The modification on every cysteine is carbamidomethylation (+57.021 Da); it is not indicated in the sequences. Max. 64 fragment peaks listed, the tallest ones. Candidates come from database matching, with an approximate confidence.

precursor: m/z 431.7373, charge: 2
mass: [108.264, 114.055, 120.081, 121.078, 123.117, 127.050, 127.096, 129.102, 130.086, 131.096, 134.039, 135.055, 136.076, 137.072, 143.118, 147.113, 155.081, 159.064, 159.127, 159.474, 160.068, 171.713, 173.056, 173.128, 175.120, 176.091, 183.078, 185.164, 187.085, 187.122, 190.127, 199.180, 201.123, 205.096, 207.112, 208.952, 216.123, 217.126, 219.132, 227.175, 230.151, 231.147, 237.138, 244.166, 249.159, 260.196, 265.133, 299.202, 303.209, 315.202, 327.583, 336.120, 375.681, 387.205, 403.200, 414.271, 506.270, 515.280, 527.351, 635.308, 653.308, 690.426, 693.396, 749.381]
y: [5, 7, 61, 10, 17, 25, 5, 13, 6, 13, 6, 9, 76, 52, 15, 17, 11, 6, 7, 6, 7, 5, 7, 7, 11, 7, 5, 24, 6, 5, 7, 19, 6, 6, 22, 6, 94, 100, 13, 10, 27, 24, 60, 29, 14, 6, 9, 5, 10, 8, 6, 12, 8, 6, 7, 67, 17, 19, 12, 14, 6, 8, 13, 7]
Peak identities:
y1 147.113
y2 260.196
y4 414.271
y5 527.351
b2 173.056
b3 336.120
y1-H2O 129.102
y1-NH3 130.086
imm. Y 136.076
Putative peptide: GDYIPGLK
ID confidence: 98%
Competing matches: n/a
Modifications: none
Error: +0.5 ppm
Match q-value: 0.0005
Source protein: Pyruvate dehydrogenase E1 component subunit alpha (LOC112280645, A0A7I4DNF0)
Location: 339-346
Order not fixed by the main ion series: G1-D2, P5-G6

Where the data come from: In terms of species, the sample is from Physcomitrium patens. The sample: material: protonema; treatment: high light; time: 1 h; mixed genotypes: wild type background (plastid roGFP2 sensor line) and gr1 knockout. The peptides result from digestion with trypsin. Mass spectrometer: Q Exactive. Fragmentation method: HCD.